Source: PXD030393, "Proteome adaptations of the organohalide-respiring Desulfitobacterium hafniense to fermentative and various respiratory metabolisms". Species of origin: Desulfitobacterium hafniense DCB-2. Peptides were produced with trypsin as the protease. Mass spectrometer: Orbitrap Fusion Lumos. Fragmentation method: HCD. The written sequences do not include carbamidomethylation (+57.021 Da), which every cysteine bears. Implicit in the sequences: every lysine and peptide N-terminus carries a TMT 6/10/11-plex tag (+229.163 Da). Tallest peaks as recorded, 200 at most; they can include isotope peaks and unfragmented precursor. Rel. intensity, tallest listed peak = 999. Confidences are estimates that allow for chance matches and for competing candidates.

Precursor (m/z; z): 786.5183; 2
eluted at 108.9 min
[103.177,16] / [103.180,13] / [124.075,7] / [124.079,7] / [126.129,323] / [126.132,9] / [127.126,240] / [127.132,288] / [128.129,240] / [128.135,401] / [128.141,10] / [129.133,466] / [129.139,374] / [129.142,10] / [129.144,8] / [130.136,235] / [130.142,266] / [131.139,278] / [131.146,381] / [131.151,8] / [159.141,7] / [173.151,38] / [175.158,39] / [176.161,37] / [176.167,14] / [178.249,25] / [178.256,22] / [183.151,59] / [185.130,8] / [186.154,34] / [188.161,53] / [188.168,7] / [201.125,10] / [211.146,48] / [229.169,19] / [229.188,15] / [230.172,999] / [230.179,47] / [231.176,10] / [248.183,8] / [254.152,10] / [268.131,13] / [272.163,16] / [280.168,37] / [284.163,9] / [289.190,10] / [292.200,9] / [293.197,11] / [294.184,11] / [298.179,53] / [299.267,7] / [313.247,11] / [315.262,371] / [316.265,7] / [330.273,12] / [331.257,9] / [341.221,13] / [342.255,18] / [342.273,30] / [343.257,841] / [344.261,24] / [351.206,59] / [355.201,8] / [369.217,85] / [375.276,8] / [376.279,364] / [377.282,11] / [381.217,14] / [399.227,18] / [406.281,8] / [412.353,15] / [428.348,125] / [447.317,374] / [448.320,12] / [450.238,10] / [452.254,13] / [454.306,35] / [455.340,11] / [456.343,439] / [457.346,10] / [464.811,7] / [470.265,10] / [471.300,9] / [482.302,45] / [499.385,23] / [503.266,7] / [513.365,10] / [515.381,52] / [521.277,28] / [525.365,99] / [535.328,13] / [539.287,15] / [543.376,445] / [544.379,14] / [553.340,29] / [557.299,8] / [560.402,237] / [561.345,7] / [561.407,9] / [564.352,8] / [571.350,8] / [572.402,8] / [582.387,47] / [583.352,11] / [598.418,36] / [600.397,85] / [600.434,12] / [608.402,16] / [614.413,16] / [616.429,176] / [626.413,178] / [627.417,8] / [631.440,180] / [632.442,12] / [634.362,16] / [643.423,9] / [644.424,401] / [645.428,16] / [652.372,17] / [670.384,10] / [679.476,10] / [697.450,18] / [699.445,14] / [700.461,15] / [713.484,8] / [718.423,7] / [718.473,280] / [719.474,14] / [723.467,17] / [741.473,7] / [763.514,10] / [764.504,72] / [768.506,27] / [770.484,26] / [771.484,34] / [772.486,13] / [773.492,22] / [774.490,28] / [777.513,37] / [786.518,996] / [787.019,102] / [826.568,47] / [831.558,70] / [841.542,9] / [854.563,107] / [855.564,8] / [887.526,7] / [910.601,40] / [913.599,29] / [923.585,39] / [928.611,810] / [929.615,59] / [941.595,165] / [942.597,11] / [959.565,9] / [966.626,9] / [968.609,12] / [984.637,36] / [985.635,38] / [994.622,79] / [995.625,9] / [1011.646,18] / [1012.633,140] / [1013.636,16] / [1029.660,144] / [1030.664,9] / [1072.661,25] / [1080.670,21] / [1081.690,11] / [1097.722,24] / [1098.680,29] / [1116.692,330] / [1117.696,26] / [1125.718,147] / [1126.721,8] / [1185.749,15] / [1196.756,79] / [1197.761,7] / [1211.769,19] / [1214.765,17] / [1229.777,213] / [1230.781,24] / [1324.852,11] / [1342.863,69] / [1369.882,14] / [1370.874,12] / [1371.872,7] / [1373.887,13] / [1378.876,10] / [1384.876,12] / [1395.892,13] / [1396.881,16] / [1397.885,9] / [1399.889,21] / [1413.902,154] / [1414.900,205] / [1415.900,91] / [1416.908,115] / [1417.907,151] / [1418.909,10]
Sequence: LISTPLSALAK
Confidence in the match: 99%
Not ruled out: none
Chemical formula: C67[13C]8H132N14[15N]2O19
Calculated monoisotopic mass: 1571.0064 Da
Backbone bonds with an ion: 10 of 10
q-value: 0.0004
Source protein: Methyl-accepting chemotaxis sensory transducer (Dhaf_3774, B8FRN0)
Organism: Desulfitobacterium hafniense
Order taken from the database: none
Identified fragments: y1 = 376.279 | y2 = 447.317 | y3 = 560.402 | y4 = 631.440 | y5 = 718.473 | y6 = 831.558 | y7 = 928.611 | y7²⁺ = 464.811 | y8 = 1029.660 | y9 = 1116.692 | y10 = 1229.777 | b1 = 343.257 | b2 = 456.343 | b3 = 543.376 | b4 = 644.424 | b5 = 741.473 | b6 = 854.563 | b7 = 941.595 | b8 = 1012.633 | b9 = 1125.718 | b10 = 1196.756 | y4-NH3 = 614.413 | y5-H2O = 700.461 | y7-H2O = 910.601 | y8-H2O = 1011.646 | y9-H2O = 1098.680 | y10-H2O = 1211.769 | b3-H2O = 525.365 | b4-H2O = 626.413 | b5-H2O = 723.467 | b7-H2O = 923.585 | b8-H2O = 994.622 | a1 = 315.262 | a2 = 428.348 | a3 = 515.381 | a4 = 616.429 | a5 = 713.484 | a6 = 826.568 | a7 = 913.599 | a8 = 984.637 | a9 = 1097.722 | p-H2O²⁺ = 777.513 | p²⁺ = 786.518 | int PL-CO = 183.151 | int AL = 185.130 | int IS = 201.125 | int PL = 211.146 | int LSA-H2O = 254.152 | int LSA = 272.163 | int PLS-H2O = 280.168 | int PLS = 298.179 | int PLSA = 369.217 | int ISTP = 399.227 | int PLSAL = 482.302 | int PLSALA = 553.340 | intact tag = 230.172 | reporter ion = 126.129 | reporter ion = 126.132 | reporter ion = 127.126 | reporter ion = 127.132 | reporter ion = 128.129 | reporter ion = 128.135 | reporter ion = 128.141 | reporter ion = 129.133 | reporter ion = 129.139 | reporter ion = 129.142 | reporter ion = 129.144 | reporter ion = 130.136 | reporter ion = 130.142 | reporter ion = 131.139 | reporter ion = 131.146 | reporter ion = 131.151 | intact tag iso1 = 231.176 | a1 iso1 = 316.265 | b1 iso1 = 344.261 | y1 iso1 = 377.282 | y2 iso1 = 448.320 | b2 iso1 = 457.346 | b3 iso1 = 544.379 | y3 iso1 = 561.407 | b4-H2O iso1 = 627.417 | y4 iso1 = 632.442 | b4 iso1 = 645.428 | y5 iso1 = 719.474 | p²⁺ iso1 = 787.019 | b6 iso1 = 855.564 | y7 iso1 = 929.615 | b7 iso1 = 942.597 | a8 iso1 = 985.635 | b8-H2O iso1 = 995.625 | b8 iso1 = 1013.636 | y8 iso1 = 1030.664 | y9 iso1 = 1117.696 | b9 iso1 = 1126.721 | b10 iso1 = 1197.761 | y10 iso1 = 1230.781